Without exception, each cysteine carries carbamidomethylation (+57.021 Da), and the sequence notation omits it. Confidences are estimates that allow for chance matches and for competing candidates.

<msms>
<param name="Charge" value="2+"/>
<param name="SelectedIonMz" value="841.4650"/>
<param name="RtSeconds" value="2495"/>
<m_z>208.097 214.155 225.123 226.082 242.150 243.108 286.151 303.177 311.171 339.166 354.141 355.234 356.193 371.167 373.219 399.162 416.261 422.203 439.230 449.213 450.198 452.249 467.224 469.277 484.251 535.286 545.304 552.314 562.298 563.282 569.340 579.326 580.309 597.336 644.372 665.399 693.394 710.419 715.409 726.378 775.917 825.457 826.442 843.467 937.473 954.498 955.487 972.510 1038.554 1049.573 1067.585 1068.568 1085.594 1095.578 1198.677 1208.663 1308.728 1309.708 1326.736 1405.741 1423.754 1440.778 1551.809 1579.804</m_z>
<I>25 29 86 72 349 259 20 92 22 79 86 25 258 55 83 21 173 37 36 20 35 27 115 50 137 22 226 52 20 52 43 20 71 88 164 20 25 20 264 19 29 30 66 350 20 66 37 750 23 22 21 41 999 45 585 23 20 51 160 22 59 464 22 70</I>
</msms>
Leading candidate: LQNQLLEQAVELQR (99%)
Formula: C72H124N22O24 | Explained intensity: 88% | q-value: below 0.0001 | Protein's organism: Chaetomium thermophilum | Order taken from the database: L1-Q2, Q13-R14
Ions assigned:
mz,ion
303.177,y2
416.261,y3
545.304,y4
644.372,y5
715.409,y6
843.467,y7
972.510,y8
1085.594,y9
1198.677,y10
1326.736,y11
1440.778,y12
242.150,b2
356.193,b3
484.251,b4
597.336,b5
710.419,b6
1038.554,b9
286.151,y2-17
825.457,y7-18
826.442,y7-17
954.498,y8-18
955.487,y8-17
1067.585,y9-18
1068.568,y9-17
1308.728,y11-18
1309.708,y11-17
1423.754,y12-17
1551.809,y13-17
775.917,y13-18^2
225.123,b2-17
339.166,b3-17
467.224,b4-17
579.326,b5-18
580.309,b5-17
693.394,b6-17
214.155,a2
569.340,a5
243.108,internal-QN
355.234,internal-QLL
371.167,internal-QNQ
469.277,internal-NQLL

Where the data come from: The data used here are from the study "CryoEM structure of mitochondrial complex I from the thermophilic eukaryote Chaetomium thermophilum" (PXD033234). Source organism: Thermochaetoides thermophila. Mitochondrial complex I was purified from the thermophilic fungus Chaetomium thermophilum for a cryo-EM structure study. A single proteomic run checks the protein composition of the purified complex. The sample: material: purified mitochondrial complex I. The proteins underwent trypsin digestion. Acquisition details: instrument Orbitrap Fusion Lumos, fragmentation HCD.